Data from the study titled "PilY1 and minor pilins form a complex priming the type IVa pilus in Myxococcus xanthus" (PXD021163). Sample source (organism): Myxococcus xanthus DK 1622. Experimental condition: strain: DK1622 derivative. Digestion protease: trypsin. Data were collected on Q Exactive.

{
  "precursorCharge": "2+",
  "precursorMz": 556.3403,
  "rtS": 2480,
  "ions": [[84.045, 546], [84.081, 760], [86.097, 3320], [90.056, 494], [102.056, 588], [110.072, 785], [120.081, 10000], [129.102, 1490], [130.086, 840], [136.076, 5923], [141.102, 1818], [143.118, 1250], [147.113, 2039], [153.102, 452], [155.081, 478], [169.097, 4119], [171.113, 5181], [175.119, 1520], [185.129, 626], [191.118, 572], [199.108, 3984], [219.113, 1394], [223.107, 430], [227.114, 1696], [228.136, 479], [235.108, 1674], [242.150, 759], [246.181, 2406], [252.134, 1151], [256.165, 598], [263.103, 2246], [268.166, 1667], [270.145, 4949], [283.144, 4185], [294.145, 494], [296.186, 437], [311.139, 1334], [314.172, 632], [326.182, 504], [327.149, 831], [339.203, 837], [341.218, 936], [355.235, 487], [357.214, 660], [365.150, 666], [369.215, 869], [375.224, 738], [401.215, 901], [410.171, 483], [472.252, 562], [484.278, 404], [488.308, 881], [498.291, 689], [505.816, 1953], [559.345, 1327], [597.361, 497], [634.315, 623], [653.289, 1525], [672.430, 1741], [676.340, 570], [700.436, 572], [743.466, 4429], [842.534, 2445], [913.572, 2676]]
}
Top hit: TPAVALALEVK, 99%
Mods: none | Molecular formula: C51H90N12O15 | Calculated mass: 1110.6649 Da | Intensity explained: 56% | Backbone bonds with an ion: 10 of 10 | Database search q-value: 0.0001 | Residues the ladder does not order: none
Peak annotations:
84.045  immonium E-18
84.081  immonium K-17
86.097  immonium L/I
102.056  immonium E
129.102  y1-18
130.086  y1-17
141.102  int(PA-28)
147.113  y1
169.097  int(PA)
171.113  a2
185.129  int(AL)
199.108  b2
242.150  a3
246.181  y2
252.134  b3-18
256.165  int(ALA)
268.166  int(PAV)
270.145  b3
314.172  int(ALE)
339.203  int(PAVA)
341.218  a4
355.235  int(AVAL)
357.214  y3-18
369.215  b4
375.224  y3
488.308  y4
505.816  y10^2+
559.345  y5
672.430  y6
743.466  y7
842.534  y8
913.572  y9